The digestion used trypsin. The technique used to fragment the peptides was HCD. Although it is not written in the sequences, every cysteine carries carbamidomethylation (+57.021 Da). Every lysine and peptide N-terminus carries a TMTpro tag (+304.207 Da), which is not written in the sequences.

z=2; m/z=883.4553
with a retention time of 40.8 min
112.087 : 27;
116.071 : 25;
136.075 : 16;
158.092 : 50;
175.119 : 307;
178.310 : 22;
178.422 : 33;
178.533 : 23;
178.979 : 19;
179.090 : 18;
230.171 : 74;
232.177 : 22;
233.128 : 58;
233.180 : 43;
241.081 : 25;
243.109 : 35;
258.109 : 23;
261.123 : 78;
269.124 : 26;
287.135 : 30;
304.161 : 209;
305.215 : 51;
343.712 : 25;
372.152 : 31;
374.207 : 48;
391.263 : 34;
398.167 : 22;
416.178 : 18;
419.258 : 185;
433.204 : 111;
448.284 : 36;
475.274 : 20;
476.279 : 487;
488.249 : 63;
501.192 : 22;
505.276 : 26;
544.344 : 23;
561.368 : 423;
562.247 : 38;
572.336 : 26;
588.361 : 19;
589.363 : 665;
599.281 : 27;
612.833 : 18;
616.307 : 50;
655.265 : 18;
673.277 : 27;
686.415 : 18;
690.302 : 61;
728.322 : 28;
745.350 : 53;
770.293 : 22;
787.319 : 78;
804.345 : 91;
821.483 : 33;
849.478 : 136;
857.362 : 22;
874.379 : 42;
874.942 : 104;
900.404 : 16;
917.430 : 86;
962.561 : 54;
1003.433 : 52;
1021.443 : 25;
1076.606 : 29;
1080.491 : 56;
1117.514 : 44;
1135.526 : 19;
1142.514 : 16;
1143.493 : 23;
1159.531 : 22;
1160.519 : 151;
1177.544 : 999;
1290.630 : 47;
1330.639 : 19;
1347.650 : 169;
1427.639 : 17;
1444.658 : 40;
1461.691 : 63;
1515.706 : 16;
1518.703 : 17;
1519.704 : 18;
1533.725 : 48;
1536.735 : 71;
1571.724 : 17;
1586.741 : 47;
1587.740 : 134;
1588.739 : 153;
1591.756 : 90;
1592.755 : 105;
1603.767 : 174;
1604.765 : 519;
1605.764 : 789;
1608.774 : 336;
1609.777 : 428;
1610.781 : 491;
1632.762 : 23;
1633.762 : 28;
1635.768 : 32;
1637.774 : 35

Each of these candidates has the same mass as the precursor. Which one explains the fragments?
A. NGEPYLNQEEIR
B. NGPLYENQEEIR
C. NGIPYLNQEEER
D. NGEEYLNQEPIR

NGIPYLNQEEER, listed as C. The matched b and y ions number 5 for A, 9 for B, 18 for C and 5 for D.

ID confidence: 99%
Matched peaks: R-NH3 immonium at 112.09 | Y immonium at 136.08 | y1-NH3 at 158.09 | y1 at 175.12 | int. PY-CO at 233.13 | int. NQ at 243.11 | int. QE at 258.11 | int. PY at 261.12 | y2-NH3 at 287.14 | y2 at 304.16 | cleaved tag at 305.22 | int. NQE at 372.15 | int. IPY at 374.21 | a1 at 391.26 | y3-NH3 at 416.18 | b1 at 419.26 | y3 at 433.20 | a2 at 448.28 | b2 at 476.28 | int. PYLN at 488.25 | int. NQEE at 501.19 | a3 at 561.37 | y4 at 562.25 | b3-NH3 at 572.34 | b3 at 589.36 | int. PYLNQ at 616.31 | y5-NH3 at 673.28 | b4 at 686.42 | y5 at 690.30 | int. PYLNQE at 745.35 | y6-NH3 at 787.32 | y6 at 804.35 | a5 at 821.48 | b5 at 849.48 | precursor-NH3++ at 874.94 | y7-NH3 at 900.40 | y7 at 917.43 | b6 at 962.56 | b7 at 1076.61 | y8 at 1080.49 | y9-H2O at 1159.53 | y9-NH3 at 1160.52 | y9 at 1177.54 | y10 at 1290.63 | y11 at 1347.65